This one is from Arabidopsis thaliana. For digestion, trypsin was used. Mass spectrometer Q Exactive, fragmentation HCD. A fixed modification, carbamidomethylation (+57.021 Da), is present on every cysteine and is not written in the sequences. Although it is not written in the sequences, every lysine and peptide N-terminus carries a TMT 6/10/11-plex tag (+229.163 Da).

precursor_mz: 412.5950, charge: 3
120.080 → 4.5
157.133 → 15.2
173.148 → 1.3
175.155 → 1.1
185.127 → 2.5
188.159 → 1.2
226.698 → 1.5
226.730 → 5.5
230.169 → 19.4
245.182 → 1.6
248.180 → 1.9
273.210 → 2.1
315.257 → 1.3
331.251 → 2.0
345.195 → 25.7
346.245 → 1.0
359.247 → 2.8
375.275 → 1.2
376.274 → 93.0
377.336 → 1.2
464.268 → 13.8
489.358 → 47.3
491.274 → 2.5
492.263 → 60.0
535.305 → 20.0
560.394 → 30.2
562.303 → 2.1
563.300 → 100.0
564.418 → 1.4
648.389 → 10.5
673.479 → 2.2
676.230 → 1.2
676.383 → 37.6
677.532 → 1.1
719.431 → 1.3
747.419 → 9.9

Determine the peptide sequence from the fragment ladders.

The precursor ion at m/z 412.5950 carries charge 3+, so its neutral mass is 1234.763 Da.

y series, read from the C-terminus, starting from water plus a proton (19.018):
y1 376.274: +357.256 = K(+229.16)
y2 489.358: +113.084 = L/I
y3 560.394: +71.036 = A
y4 673.479: +113.085 = L/I
The whole peptide (MH+) lies 562.29 above the last y ion, matching perhaps F + W, or M(+15.99) + W, after taking off the terminal +229.16 (order unknown)

Here is the b series, read from the N-terminus and starting from a proton (1.007):
b1 345.195: +344.188 = D with the terminal +229.16
b2 492.263: +147.068 = F
b3 563.300: +71.037 = A
b4 676.383: +113.083 = L/I
b5 747.419: +71.036 = A
End of the b ladder to MH+ - H2O: 470.34 = perhaps K(+229.16) + L/I (order unknown)

Peptide matched to the spectrum: DFALALK, computed mass 1234.769 Da. Telling L from I takes more than these masses.

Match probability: 99%
Ions assigned:
  120.080 imm. F
  157.133 int AL-CO
  185.127 int AL
  230.169 whole tag
  245.182 y2^2+
  345.195 b1
  359.247 y1-NH3
  376.274 y1
  464.268 a2
  489.358 y2
  492.263 b2
  535.305 a3
  560.394 y3
  563.300 b3
  648.389 a4
  673.479 y4
  676.383 b4
  719.431 a5
  747.419 b5